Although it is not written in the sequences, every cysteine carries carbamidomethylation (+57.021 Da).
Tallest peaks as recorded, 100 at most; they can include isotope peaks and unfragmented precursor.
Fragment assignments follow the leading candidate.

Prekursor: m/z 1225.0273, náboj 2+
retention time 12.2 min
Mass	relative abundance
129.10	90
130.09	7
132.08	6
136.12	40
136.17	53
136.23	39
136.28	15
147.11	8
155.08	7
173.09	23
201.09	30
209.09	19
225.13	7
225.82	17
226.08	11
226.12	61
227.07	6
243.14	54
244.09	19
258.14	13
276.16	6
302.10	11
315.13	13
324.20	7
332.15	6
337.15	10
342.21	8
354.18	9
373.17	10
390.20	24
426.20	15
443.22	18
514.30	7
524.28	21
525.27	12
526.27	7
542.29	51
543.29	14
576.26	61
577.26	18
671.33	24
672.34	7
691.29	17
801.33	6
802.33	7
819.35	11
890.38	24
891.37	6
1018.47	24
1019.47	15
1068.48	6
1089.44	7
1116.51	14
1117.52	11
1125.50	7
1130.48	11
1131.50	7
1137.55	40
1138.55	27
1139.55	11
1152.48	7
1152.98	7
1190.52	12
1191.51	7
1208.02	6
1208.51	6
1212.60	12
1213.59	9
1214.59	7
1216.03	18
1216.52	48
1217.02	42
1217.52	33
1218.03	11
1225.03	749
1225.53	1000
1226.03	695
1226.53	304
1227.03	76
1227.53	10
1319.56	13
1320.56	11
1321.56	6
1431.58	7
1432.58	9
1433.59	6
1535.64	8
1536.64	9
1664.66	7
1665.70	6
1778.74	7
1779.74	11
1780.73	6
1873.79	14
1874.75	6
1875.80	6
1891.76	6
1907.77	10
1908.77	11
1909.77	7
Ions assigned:
| m/z | ion |
|---|---|
| 129.10 | y1-H2O |
| 130.09 | y1-NH3 |
| 147.11 | y1 |
| 173.09 | a2 |
| 201.09 | b2 |
| 226.08 | internal-EN-H2O |
| 243.14 | internal-NK |
| 244.09 | internal-EN |
| 258.14 | y2-H2O |
| 276.16 | y2 |
| 302.10 | internal-DEG |
| 315.13 | b3 |
| 342.21 | internal-NKV |
| 373.17 | y3-NH3 |
| 390.20 | y3 |
| 426.20 | b4-NH3 |
| 443.22 | b4 |
| 514.30 | a5 |
| 524.28 | b5-H2O |
| 525.27 | b5-NH3 |
| 526.27 | b5-NH3 M+1 |
| 542.29 | b5 |
| 543.29 | b5 M+1 |
| 576.26 | y5 |
| 577.26 | y5 M+1 |
| 671.33 | b6 |
| 672.34 | b6 M+1 |
| 691.29 | y6 |
| 801.33 | y7-H2O |
| 802.33 | y7-NH3 |
| 819.35 | y7 |
| 890.38 | y8 |
| 1018.47 | y9 |
| 1019.47 | y9 M+1 |
| 1130.48 | b10 |
| 1131.50 | b10 M+1 |
| 1190.52 | y11 |
| 1216.03 | precursor-H2O^2 |
| 1216.52 | precursor-NH3^2 |
| 1217.02 | precursor-NH3^2 M+1 |
| 1217.52 | precursor-NH3^2 M+2 |
| 1218.03 | precursor-NH3^2 M+3 |
| 1225.03 | precursor^2 |
| 1225.53 | precursor^2 M+1 |
| 1226.03 | precursor^2 M+2 |
| 1226.53 | precursor^2 M+3 |
| 1319.56 | y12 |
| 1320.56 | y12 M+1 |
| 1321.56 | y12 M+2 |
| 1431.58 | b13 |
| 1432.58 | b13 M+1 |
| 1535.64 | y14 |
| 1536.64 | y14 M+1 |
| 1664.66 | y15 |
| 1778.74 | y16 |
| 1779.74 | y16 M+1 |
| 1780.73 | y16 M+2 |
| 1873.79 | b17 |
| 1907.77 | y17 |
| 1908.77 | y17 M+1 |
| 1909.77 | y17 M+2 |
Candidate: AENKVENETDEGDKAQDGENEK
Confidence: 0.99
PTMs: none
Formula: C96H153N29O46
Calculated mass: 2448.0524 Da
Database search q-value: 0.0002
Species: Homo sapiens
Precursor neutral mass: 2448.040 Da

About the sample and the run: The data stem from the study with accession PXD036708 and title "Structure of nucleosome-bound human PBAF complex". Biological source: Homo sapiens. Recorded for this sample: strain: Expi293F; material: purified recombinant PBAF complex bound to acetylated nucleosome; treatment: DSS cross-linking with ADP-BeF3. Peptides were generated by digestion with trypsin. MS instrument: Q Exactive | fragmentation: HCD.